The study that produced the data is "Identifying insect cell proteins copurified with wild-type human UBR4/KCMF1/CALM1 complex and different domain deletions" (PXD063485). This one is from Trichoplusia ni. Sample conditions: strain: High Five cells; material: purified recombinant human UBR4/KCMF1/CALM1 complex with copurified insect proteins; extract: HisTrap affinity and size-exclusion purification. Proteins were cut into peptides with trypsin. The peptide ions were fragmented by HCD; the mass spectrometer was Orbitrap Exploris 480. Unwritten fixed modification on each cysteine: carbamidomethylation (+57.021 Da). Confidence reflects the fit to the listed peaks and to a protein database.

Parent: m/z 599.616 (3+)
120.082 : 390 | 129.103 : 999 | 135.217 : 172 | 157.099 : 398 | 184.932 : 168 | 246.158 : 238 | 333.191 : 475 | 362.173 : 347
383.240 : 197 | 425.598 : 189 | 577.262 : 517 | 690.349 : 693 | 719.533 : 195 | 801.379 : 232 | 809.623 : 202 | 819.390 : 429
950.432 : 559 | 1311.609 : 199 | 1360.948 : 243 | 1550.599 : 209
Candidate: GVETVFDVMELEDSAR, firm
Molecular formula: C76H121N19O29S
Species: Trichoplusia ni
Peak labels: imm F 120.08, a2 129.10, b2 157.10, y2 246.16, y3 333.19, internal VFD 362.17, y5 577.26, y6 690.35, y7-H2O 801.38, y7 819.39, y8 950.43, y11 1311.61